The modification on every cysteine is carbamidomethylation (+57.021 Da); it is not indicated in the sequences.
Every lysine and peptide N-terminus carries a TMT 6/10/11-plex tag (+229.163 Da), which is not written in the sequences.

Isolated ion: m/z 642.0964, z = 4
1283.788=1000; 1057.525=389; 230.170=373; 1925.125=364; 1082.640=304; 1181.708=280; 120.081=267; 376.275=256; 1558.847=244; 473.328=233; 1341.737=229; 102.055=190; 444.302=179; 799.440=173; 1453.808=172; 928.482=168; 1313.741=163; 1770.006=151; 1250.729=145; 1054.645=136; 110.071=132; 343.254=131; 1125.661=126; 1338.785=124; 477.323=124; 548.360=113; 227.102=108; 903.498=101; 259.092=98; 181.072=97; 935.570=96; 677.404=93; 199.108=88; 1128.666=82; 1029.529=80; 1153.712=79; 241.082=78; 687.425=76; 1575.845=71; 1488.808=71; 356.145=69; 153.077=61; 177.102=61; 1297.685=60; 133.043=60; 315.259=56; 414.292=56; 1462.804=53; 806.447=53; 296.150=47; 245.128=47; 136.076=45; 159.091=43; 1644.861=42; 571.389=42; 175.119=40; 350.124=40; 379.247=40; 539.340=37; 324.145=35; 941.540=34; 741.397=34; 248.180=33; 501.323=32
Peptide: SKGFGFVCFSSPEEATK - near certain, 99%
Chemical formula: C108[13C]12H184N23[15N]3O33S
Calculated mass: 2564.3553 Da
Backbone bonds with an ion: 12 of 16
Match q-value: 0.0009
Observed mass: 2564.356 Da
Order not shown by the fragments: S1-G5
Ions assigned:
1283.788=1000 <n/a>; 1057.525=389 <n/a>; 230.170=373 <whole tag>; 1925.125=364 <n/a>; 1082.640=304 <b6>; 1181.708=280 <b7>; 120.081=267 <Imm-F>; 376.275=256 <y1>; 1558.847=244 <n/a>; 473.328=233 <n/a>; 1341.737=229 <b8>; 102.055=190 <Imm-E>; 444.302=179 <n/a>; 799.440=173 <n/a>; 1453.808=172 <n/a>; 928.482=168 <n/a>; 1313.741=163 <a8>; 1770.006=151 <n/a>; 1250.729=145 <n/a>; 1054.645=136 <a6>; 110.071=132 <n/a>; 343.254=131 <n/a>; 1125.661=126 <n/a>; 1338.785=124 <n/a>; 477.323=124 <y2>; 548.360=113 <y3>; 227.102=108 <n/a>; 903.498=101 <y6>; 259.092=98 <n/a>; 181.072=97 <n/a>; 935.570=96 <b5>; 677.404=93 <y4>; 199.108=88 <n/a>; 1128.666=82 <n/a>; 1029.529=80 <n/a>; 1153.712=79 <a7>; 241.082=78 <n/a>; 687.425=76 <n/a>; 1575.845=71 <b10>; 1488.808=71 <b9>; 356.145=69 <int. PEE>; 153.077=61 <n/a>; 177.102=61 <n/a>; 1297.685=60 <n/a>; 133.043=60 <Imm-C(cam)>; 315.259=56 <n/a>; 414.292=56 <n/a>; 1462.804=53 <n/a>; 806.447=53 <y5>; 296.150=47 <n/a>; 245.128=47 <n/a>; 136.076=45 <n/a>; 159.091=43 <n/a>; 1644.861=42 <b11-H2O>; 571.389=42 <n/a>; 175.119=40 <n/a>; 350.124=40 <n/a>; 379.247=40 <n/a>; 539.340=37 <n/a>; 324.145=35 <n/a>; 941.540=34 <n/a>; 741.397=34 <n/a>; 248.180=33 <n/a>; 501.323=32 <n/a>

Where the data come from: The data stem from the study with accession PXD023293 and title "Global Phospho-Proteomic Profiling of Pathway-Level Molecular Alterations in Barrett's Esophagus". The biological source of the sample is Homo sapiens. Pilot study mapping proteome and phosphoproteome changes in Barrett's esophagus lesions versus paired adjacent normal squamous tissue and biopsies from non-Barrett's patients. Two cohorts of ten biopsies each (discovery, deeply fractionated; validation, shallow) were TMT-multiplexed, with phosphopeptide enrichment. Sample details: material: esophageal biopsy; multiplexed: Barrett's esophagus, paired adjacent normal and non-Barrett's control biopsies. Digestion protease: trypsin. Which instrument? Q Exactive HF-X. Note that fragments of known charge are reported as if singly charged.